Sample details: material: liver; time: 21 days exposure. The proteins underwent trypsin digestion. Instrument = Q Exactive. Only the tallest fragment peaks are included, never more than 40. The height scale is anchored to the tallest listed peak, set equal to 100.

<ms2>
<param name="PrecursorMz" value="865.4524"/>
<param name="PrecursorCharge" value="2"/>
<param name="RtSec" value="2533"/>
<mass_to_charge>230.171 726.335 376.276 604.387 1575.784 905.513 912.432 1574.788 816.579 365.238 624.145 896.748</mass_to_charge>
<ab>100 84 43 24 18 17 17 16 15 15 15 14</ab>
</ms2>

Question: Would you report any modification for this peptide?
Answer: Yes. Mods: a TMT 6/10/11-plex tag on the N-terminus and a TMT 6/10/11-plex tag on K11.

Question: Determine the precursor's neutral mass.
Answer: Take the m/z, subtract 1.00728, multiply what remains by 2, and you get 1728.890 Da.

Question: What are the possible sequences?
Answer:
1) (tmt)-YSMDVSVDEVK(tmt) 0.99

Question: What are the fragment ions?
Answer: y1 = 376.276, y3 = 604.387, y6 = 905.513, b4 = 726.335, b6 = 912.432, a1 = 365.238, whole tag = 230.171

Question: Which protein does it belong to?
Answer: glutamate dehydrogenase [NAD(P)(+)] (glud1b, Q6P3L9), residues 136 to 146.